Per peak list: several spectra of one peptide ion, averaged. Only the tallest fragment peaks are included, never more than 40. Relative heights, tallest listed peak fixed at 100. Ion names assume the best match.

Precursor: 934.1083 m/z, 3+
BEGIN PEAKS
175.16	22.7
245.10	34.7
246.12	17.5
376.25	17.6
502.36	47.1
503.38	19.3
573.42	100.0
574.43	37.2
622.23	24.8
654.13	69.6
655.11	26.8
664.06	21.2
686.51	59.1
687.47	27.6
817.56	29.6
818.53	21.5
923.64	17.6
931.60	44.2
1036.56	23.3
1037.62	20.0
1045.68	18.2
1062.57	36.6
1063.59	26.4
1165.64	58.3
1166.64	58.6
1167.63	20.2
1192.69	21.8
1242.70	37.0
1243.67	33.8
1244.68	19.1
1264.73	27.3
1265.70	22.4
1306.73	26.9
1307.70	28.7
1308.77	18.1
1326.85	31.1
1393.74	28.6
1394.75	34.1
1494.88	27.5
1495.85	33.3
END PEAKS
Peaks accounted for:
175.16 y1
502.36 y6
573.42 y7
686.51 y8
817.56 y9
931.60 y10
1062.57 y11
1306.73 y13
654.13 y13(2+)
376.25 b3
923.64 b7
1036.56 b8
1165.64 b9
1264.73 b10
1393.74 b11
1494.88 b12
1242.70 b22(2+)
1045.68 y11-NH3
1192.69 y12-NH3
503.38 y6 iso1
574.43 y7 iso1
687.47 y8 iso1
1063.59 y11 iso1
1265.70 b10 iso1
Proposed sequence: FLDDREFLEVETPM(ox)MNMIAGGAAAR (highly likely); or FLDDREFLEVETPMM(ox)NMIAGGAAAR (less likely)
Chemical formula: C120H190N32O39S3
Monoisotopic mass: 2799.3030 Da
Explained intensity: 66%
Bond coverage: 15 of 24
Residues the ladder does not order: F1-D3, D4-F7, P13-M14, G20-A22

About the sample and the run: The sample derives from Zea mays. Ions fragmented via HCD. Fragment m/z values are accurate only to about 0.5.